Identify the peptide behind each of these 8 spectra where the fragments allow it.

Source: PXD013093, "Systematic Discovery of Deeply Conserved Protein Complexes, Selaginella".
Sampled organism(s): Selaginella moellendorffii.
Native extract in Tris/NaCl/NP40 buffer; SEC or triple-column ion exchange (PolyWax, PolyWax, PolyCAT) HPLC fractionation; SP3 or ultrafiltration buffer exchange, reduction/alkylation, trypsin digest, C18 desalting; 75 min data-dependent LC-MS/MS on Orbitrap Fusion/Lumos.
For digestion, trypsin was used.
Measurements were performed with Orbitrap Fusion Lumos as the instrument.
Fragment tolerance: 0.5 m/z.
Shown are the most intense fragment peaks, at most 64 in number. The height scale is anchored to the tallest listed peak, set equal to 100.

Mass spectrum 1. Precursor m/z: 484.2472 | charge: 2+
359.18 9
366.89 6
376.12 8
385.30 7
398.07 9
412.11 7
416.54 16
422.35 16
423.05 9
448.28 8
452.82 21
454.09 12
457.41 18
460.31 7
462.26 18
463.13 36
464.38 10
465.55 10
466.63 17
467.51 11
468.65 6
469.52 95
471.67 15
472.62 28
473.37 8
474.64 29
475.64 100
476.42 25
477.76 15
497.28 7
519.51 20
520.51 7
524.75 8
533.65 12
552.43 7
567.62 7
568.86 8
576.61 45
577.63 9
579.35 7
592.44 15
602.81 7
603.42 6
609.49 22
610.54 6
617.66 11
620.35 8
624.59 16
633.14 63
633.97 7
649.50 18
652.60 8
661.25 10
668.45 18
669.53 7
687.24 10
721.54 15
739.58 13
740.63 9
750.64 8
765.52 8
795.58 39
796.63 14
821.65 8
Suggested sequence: no peptide assigned

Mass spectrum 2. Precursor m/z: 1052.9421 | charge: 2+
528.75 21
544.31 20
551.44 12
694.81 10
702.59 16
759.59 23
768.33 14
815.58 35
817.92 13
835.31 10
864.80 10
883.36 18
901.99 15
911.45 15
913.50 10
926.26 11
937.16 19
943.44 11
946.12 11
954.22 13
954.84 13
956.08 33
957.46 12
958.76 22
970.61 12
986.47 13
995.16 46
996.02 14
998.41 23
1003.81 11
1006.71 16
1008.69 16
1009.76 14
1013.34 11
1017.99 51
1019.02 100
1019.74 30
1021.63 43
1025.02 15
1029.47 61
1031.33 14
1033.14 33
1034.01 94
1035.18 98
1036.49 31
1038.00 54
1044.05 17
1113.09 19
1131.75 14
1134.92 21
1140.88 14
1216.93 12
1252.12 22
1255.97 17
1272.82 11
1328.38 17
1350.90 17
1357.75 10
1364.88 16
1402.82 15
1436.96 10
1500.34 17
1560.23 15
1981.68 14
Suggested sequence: not identified

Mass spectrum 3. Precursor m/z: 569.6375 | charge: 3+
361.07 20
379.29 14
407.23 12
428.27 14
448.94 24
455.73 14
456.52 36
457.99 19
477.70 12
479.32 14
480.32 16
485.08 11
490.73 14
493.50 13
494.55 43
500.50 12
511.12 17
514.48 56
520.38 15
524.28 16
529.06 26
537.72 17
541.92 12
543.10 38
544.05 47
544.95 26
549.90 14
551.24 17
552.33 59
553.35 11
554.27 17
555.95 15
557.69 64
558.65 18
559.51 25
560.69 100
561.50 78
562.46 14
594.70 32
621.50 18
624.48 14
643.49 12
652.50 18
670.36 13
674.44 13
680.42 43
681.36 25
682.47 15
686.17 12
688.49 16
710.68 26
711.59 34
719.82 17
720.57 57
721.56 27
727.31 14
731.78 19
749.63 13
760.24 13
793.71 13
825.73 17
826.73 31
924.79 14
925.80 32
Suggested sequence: KTNNIVGFLVTDEEK [very weak, 35%]
Annotated peaks:
- 490.73: y8++
- 494.55: b9++
- 520.38: y4
- 544.05: b10++
- 594.70: b11++
- 670.36: b6
- 720.57: y6
- 721.56: y6 isotope
- 727.31: b7

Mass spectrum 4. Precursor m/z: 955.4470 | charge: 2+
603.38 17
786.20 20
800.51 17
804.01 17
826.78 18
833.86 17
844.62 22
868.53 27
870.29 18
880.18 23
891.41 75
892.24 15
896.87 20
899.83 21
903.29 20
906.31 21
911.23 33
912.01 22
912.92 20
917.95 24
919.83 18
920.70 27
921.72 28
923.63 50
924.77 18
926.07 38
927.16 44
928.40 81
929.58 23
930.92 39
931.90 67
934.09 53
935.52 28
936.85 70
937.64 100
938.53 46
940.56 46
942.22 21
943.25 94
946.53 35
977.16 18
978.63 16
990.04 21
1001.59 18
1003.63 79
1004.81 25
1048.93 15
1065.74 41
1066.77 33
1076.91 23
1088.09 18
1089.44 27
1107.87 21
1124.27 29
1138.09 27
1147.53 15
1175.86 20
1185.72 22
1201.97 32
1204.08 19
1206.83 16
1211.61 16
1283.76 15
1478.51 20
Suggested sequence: YFATSEYNAQESSSVVK [weak, 55%]
Annotated peaks:
- 800.51: y15++
- 946.53: prec-H2O++
- 1211.61: y11
- 1478.51: b13

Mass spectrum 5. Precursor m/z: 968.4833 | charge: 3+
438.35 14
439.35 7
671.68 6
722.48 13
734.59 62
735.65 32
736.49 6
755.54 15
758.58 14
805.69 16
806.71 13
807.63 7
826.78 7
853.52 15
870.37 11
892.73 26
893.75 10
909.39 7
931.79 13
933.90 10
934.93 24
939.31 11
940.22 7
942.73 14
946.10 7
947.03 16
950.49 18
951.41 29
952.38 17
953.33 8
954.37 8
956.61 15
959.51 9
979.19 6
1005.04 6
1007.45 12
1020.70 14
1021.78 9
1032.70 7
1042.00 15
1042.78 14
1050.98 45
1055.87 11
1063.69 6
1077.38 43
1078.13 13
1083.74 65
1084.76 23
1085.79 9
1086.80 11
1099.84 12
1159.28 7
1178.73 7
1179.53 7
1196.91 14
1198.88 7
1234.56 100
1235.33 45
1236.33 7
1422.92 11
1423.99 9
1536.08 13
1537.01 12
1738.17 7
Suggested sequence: no reliable match

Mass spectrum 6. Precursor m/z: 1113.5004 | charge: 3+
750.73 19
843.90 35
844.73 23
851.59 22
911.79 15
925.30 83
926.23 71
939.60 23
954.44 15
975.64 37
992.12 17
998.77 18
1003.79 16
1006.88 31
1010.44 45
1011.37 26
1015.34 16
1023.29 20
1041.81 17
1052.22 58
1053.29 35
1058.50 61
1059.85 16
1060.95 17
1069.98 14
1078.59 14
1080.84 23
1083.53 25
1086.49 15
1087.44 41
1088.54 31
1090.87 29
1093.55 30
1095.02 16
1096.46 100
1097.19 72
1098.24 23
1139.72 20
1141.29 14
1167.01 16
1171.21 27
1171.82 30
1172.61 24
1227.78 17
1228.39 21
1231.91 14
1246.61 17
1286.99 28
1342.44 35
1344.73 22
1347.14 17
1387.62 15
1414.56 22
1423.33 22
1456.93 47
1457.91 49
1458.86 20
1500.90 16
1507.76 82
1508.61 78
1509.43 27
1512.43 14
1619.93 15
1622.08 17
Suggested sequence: no peptide assigned

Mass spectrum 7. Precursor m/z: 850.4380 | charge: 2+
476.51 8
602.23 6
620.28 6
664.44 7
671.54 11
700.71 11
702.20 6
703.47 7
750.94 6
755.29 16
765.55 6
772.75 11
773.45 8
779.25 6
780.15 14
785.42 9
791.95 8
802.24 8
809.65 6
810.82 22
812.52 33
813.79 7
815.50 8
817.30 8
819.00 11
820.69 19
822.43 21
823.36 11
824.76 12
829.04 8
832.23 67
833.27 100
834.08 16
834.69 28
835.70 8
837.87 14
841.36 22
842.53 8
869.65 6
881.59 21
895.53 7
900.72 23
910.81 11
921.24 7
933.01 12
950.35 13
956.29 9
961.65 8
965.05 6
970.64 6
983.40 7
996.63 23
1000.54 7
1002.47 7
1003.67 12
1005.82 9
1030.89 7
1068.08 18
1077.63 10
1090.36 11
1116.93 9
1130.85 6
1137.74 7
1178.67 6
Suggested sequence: no peptide assigned

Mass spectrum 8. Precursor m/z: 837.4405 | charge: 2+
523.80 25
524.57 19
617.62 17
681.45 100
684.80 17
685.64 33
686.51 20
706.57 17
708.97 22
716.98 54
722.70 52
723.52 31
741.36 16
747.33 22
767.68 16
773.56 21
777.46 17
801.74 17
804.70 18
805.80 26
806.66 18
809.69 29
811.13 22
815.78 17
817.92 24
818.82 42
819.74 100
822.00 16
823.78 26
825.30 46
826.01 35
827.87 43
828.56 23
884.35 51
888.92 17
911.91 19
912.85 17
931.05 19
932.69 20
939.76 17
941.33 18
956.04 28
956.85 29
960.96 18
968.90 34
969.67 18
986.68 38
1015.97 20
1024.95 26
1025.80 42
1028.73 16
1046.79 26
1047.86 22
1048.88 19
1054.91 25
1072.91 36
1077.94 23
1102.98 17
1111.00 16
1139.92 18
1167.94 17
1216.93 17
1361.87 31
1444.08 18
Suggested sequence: DLGTANGLDSLVTLER [weak, 40%]
Annotated peaks:
- 828.56: prec-H2O++
- 932.69: y8